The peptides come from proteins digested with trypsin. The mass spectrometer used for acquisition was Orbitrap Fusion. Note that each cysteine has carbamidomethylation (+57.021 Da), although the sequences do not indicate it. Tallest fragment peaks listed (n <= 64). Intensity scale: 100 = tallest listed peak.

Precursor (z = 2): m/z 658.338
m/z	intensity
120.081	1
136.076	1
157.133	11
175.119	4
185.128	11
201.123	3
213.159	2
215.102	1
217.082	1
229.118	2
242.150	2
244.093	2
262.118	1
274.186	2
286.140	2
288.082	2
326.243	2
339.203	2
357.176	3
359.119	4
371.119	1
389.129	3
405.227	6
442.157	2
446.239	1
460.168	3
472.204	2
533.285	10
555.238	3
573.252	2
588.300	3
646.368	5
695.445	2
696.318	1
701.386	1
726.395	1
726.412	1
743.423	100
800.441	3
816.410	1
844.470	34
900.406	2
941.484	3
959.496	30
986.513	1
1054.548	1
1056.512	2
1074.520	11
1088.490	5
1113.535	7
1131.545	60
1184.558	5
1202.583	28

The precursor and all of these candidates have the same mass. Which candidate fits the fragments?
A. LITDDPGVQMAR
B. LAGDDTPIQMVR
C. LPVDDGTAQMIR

Answer: B (LAGDDTPIQMVR).

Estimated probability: 0.99
Peak labels:
743.42  y6
1131.55  y10
844.47  y7
959.50  y8
1202.58  y11
185.13  b2
1074.52  y9
157.13  a2
533.29  y4
1113.54  y10-H2O
405.23  y3
646.37  y5
175.12  y1
359.12  int(AGDD)
941.48  y8-H2O
555.24  b6-H2O
357.18  b4
389.13  int(GDDT)
242.15  b3
274.19  y2
573.25  b6
244.09  int(AGD)
288.08  int(GDD)
1056.51  y9-H2O
339.20  int(PIQ)
472.20  b5
726.40  y6-NH3
217.08  int(DT)